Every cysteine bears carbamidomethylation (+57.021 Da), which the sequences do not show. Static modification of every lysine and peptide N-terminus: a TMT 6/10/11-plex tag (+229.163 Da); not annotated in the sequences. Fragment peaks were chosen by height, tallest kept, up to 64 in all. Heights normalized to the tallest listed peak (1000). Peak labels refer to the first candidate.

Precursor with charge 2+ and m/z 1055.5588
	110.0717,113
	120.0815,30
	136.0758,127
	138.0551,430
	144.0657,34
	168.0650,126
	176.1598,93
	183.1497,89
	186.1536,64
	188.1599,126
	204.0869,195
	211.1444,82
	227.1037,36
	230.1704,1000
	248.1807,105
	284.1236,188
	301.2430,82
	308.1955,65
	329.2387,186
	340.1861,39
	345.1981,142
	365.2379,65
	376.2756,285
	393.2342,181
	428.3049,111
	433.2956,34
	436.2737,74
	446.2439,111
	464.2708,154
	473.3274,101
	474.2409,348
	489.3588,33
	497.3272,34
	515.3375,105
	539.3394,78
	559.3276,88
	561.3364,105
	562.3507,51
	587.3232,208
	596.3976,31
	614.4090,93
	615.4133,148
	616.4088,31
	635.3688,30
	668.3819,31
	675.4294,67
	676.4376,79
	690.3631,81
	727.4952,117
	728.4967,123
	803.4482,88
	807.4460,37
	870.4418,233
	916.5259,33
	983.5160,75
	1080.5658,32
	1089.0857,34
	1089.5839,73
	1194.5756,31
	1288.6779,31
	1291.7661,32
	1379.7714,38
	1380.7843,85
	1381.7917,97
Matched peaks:
230.1704 whole tag
376.2756 y_1
393.2342 b_1
464.2708 b_2
136.0758 immonium Y
803.4482 b_5
690.3631 b_4
539.3394 y_2
436.2737 a_2
365.2379 a_1
916.5259 b_6
1194.5756 y_7
668.3819 y_3
Match: YAPELLYYAEEYK
Confidence in the match: 99%
Molecular formula: C96[13C]8H150N16[15N]2O28; Precursor error: -2.2 ppm; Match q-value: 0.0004; Source protein: Albumin (ALB, P49064); Location: 174-186; Precursor neutral mass: 2109.103 Da; Residues the ladder does not order: P3-E4, Y7-E10

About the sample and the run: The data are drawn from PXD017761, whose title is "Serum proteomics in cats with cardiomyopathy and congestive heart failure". This sample is of Felis catus origin. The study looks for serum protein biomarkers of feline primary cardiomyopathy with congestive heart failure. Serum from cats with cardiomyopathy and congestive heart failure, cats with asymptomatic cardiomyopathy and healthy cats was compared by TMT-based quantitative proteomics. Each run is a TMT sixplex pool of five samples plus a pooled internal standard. Sample conditions: material: serum. Digestion enzyme: trypsin. Spectrometer: Q Exactive.